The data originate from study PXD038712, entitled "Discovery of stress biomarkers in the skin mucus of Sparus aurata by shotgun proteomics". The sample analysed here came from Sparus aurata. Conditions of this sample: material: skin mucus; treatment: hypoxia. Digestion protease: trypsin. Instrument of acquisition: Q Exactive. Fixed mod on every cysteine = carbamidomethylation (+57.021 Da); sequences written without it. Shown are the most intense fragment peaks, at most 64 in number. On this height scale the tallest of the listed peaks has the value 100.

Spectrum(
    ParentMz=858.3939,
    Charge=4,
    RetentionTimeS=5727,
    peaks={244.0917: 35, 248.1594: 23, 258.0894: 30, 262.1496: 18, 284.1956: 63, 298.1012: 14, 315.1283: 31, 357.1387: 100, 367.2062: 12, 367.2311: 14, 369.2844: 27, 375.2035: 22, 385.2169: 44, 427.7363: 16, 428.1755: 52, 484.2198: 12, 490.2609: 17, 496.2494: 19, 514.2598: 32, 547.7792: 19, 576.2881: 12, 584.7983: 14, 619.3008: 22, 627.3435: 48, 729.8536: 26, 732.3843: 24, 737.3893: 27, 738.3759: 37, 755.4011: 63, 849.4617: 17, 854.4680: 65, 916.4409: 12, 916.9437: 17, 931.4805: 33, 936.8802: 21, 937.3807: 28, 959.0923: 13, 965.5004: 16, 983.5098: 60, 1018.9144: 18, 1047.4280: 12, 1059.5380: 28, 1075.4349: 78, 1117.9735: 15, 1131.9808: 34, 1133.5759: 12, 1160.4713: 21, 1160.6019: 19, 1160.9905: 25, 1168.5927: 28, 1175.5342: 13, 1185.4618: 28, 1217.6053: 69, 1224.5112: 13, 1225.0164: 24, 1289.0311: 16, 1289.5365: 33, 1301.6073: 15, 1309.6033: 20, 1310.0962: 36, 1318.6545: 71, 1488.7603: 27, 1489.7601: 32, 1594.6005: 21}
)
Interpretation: [Acetyl]-ANEAKPCPCDIGDRMDYGGLGQEVQIEHTK 99%
Modified residues: acetylation on the N-terminus | Chemical formula: C142H224N42O51S3 | Calculated mass: 3429.5388 Da | Bonds covered: 15 of 29 | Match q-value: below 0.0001 | Protein: Carboxymethylenebutenolidase homolog (CMBL, A0A671XEN8) | Species: Sparus aurata
Assignments: 248.1594 -> y2 +TK | 385.2169 -> y3 +H | 514.2598 -> y4 +E | 627.3435 -> y5 +I | 755.4011 -> y6 +Q | 854.4680 -> y7 +V | 427.7363 -> y7^2+ | 983.5098 -> y8 +E | 1168.5927 -> y10 +GQ | 584.7983 -> y10^2+ | 1309.6033 -> y23^2+ | 959.0923 -> y25^3+ +PC | 357.1387 -> b3 +[Acetyl]-ANE | 428.1755 -> b4 +A | 1185.4618 -> b10 | 936.8802 -> b16^2+ | 1075.4349 -> b19^2+ +YGG | 1131.9808 -> b20^2+ +L | 1224.5112 -> b22^2+ +GQ | 1289.0311 -> b23^2+ +E | 367.2062 -> y3-H2O | 496.2494 -> y4-H2O | 737.3893 -> y6-H2O | 738.3759 -> y6-NH3 | 965.5004 -> y8-H2O | 547.7792 -> y9-NH3^2+ | 576.2881 -> y10-NH3^2+ | 244.0917 -> int(NE) | 258.0894 -> int(PC) | 315.1283 -> int(NEA) | 937.3807 -> b16^2+ isotope | 1225.0164 -> b22^2+ isotope | 1289.5365 -> b23^2+ isotope | 1310.0962 -> y23^2+ isotope
Likely also present: LIGLTGTQAQIEEVSR, 2+, precursor 857.97. Ions: 262.1496 -> y2 | 284.1956 -> b3 | 490.2609 -> y4 | 619.3008 -> y5 | 732.3843 -> y6 | 931.4805 -> y8 | 1059.5380 -> y9 | 1217.6053 -> y11 | 1318.6545 -> y12 | 1488.7603 -> y14